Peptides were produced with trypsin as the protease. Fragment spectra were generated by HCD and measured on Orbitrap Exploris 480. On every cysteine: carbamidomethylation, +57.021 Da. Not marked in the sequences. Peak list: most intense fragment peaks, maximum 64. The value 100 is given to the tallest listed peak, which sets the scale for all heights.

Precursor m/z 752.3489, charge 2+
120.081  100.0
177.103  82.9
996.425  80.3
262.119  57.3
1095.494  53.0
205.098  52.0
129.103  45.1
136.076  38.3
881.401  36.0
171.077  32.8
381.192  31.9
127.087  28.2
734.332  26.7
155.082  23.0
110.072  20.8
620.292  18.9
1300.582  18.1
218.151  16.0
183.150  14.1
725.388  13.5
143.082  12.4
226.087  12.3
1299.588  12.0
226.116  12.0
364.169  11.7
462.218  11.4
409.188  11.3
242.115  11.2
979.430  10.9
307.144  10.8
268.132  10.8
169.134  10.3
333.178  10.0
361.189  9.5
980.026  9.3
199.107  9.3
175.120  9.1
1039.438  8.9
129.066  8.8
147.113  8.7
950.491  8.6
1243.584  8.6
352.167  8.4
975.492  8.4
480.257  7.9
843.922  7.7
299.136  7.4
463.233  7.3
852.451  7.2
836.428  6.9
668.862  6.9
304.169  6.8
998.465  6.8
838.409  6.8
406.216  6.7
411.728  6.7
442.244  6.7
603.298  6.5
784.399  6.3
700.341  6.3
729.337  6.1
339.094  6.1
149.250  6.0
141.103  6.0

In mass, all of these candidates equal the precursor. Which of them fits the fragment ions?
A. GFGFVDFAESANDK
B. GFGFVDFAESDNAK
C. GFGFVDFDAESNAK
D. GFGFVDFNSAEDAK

Result: D, GFGFVDFNSAEDAK. b and y ions matched to peaks: 9 for A, 10 for B, 10 for C and 13 for D.

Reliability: firm
Ion assignments:
* 120.081 = imm. F
* 129.103 = y1-H2O
* 147.113 = y1
* 177.103 = a2
* 205.098 = b2
* 218.151 = y2
* 262.119 = b3
* 333.178 = y3
* 352.167 = int FGF
* 381.192 = a4
* 409.188 = b4
* 462.218 = y4
* 620.292 = y6
* 734.332 = y7
* 881.401 = y8
* 996.425 = y9
* 1095.494 = y10
* 1299.588 = y12
* 1300.582 = y12 isotope